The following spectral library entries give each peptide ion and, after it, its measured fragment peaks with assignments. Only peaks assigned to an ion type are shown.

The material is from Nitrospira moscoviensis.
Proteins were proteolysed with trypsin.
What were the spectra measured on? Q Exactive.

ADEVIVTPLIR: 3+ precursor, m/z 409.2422
	86.097:83% (imm L/I)
	159.076:18% (a(2))
	175.118:69% (y(1))
	183.149:22% (int PL-CO)
	187.071:41% (b(2))
	201.122:31% (int VT)
	211.144:24% (int PL)
	249.672:46% (y(4)++)
	288.203:20% (y(2))
	316.112:49% (b(3))
	401.286:37% (y(3))
	415.182:30% (b(4))
	498.336:100% (y(4))
	528.261:22% (b(5))
Posterior probability: 99%

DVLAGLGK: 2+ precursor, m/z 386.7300
	72.081:21% (imm V)
	84.081:7% (imm K-NH3)
	86.097:38% (imm L/I)
	88.039:3% (a(1))
	129.102:10% (y(1)-H2O)
	130.086:4% (y(1)-NH3)
	147.112:6% (y(1))
	185.128:5% (int LA)
	186.122:7% (y(2)-H2O)
	187.107:100% (a(2))
	204.133:25% (y(2))
	215.102:18% (b(2))
	242.149:13% (int LAG)
	317.217:4% (y(3))
	374.238:18% (y(4))
	445.275:16% (y(5))
	558.358:15% (y(6))
Posterior probability: 99%

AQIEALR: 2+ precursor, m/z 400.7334
	84.045:8% (imm E-H2O)
	86.097:100% (imm L/I)
	101.071:12% (imm Q)
	158.091:10% (y(1)-NH3)
	172.107:5% (a(2))
	175.118:43% (y(1))
	183.076:49% (b(2)-NH3)
	200.102:69% (b(2))
	215.138:7% (int IE-CO)
	243.134:8% (int IE)
	271.175:10% (y(2)-NH3)
	288.201:23% (y(2))
	314.168:8% (int IEA)
	342.211:6% (y(3)-NH3)
	356.210:13% (y(6)-H2O++)
	359.238:33% (y(3))
	470.273:6% (y(4)-H2O)
	488.280:40% (y(4))
	601.363:65% (y(5))
	712.401:10% (y(6)-NH3)
Posterior probability: 99%

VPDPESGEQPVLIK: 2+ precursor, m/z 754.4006
	129.102:22% (y(1)-H2O)
	130.086:20% (y(1)-NH3)
	147.112:44% (y(1))
	169.133:51% (a(2))
	185.091:27% (int PD-CO)
	197.128:26% (b(2))
	199.107:21% (int PE-CO)
	213.086:100% (int PD)
	227.101:37% (int PE)
	260.195:38% (y(2))
	310.210:14% (int PVL)
	312.153:33% (b(3))
	314.133:12% (int PES)
	342.128:6% (int DPE)
	373.279:21% (y(3))
	439.181:8% (int PDPE)
	500.198:8% (int PESGE)
	538.247:6% (b(5))
	569.399:43% (y(5))
	589.820:10% (y(11)-H2O++)
	598.826:70% (y(11)++)
	628.254:17% (int PESGEQ)
	680.433:9% (y(6)-NH3)
	704.864:10% (y(13)++)
	811.344:9% (b(8))
	883.522:19% (y(8))
	939.398:38% (b(9))
	970.551:46% (y(9))
	1099.590:15% (y(10))
	1135.526:10% (b(11))
	1196.644:51% (y(11))
	1311.672:17% (y(12))
Posterior probability: 99%

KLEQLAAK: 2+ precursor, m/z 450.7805
	84.082:100% (imm K-NH3)
	86.097:23% (imm L/I)
	101.108:8% (a(1))
	129.103:62% (y(1)-H2O)
	130.087:17% (y(1)-NH3)
	147.113:18% (y(1))
	218.151:9% (y(2))
	289.188:5% (y(3))
	371.193:8% (int LEQ)
	402.272:5% (y(4))
	659.371:8% (y(6))
	772.458:7% (y(7))
Posterior probability: 98%